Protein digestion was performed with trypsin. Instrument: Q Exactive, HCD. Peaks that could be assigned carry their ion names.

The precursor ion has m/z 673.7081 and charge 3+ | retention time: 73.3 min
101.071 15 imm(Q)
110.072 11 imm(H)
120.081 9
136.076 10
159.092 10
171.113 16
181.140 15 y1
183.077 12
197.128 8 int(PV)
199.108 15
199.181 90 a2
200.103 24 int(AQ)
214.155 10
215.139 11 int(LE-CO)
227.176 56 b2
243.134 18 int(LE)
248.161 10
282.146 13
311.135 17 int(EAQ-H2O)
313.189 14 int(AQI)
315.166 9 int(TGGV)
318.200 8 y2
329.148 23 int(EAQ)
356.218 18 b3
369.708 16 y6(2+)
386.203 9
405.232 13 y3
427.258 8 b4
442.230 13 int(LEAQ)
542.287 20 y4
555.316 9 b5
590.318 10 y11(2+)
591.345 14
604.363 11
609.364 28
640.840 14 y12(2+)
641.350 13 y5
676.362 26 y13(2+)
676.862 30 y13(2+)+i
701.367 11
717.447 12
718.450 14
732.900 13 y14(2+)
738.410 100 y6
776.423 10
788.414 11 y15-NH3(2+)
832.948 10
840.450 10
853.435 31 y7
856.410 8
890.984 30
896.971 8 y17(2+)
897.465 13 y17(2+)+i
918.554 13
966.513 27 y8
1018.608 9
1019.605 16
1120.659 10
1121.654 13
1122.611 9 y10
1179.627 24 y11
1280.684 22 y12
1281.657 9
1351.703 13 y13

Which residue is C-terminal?
R, arginine.

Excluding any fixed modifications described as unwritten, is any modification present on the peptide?
Yes. Modification(s): a heavy SILAC label on R19.

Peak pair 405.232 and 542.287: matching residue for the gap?
Taking the difference yields 137.055, in agreement with histidine (H), residue mass 137.059.

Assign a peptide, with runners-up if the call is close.
- LLEAQIATGGVIDPVHSHR(+6) (0.99)

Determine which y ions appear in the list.
y1, y2, y3, y4, y5, y6, y7, y8, y10, y11, y12, y13, y14 and y17.

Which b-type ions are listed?
b2, b3, b4 and b5.

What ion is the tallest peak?
At m/z 738.410: y6, corresponding to the last 6 residues (PVHSHR), charge 1+.

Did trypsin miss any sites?
No.